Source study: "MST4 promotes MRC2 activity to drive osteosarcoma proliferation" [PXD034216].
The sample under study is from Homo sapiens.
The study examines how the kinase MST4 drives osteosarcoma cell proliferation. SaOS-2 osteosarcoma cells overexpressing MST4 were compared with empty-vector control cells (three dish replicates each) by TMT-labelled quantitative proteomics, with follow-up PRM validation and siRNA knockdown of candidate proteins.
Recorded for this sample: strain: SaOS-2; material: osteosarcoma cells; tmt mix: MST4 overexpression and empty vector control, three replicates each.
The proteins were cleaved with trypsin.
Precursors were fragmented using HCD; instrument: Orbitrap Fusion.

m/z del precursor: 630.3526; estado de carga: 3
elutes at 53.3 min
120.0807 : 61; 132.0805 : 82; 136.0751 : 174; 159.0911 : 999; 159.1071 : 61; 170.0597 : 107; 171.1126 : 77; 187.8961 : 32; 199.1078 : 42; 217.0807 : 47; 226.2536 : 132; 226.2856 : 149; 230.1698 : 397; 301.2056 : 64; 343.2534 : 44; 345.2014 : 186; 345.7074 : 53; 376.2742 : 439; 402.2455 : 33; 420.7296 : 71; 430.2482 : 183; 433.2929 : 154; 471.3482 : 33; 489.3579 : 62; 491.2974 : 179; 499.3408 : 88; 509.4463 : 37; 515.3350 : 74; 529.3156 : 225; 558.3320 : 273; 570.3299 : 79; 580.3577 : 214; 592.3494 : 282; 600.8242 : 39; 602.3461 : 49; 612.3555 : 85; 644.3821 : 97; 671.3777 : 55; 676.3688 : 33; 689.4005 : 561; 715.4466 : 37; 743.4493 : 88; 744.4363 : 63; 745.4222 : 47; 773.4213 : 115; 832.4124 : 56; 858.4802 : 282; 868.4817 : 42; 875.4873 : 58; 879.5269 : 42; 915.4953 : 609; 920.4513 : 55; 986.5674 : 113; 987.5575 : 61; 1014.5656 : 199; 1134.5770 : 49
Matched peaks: imm(W) at 159.0911, b7 at 915.4953, y4 at 689.4005, y1 at 376.2742, tag ion at 230.1698, y3 at 592.3494, b6 at 858.4802, b3 at 529.3156, b8 at 1014.5656, y4^2 at 345.2014, b2 at 430.2482, y2 at 491.2974, a8 at 986.5674, b5 at 743.4493, b4-18 at 612.3555, int(PT-28) at 171.1126, b1 at 301.2056, y5 at 875.4873, int(TD) at 217.0807, int(PT) at 199.1078
Top hit: [+229.1629]-AEVTLDGVWPTDK[+229.1629]
Conf.: high, 99%
Precursor error: +0.6 ppm | Intensity explained: 64% | Bonds covered: 11 of 12 | Source protein: Nuclear pore complex protein Nup98-Nup96 (NUP98, P52948) | Location: 819-831 | Observed mass: 1888.036 Da | Order not shown by the fragments: T4-L5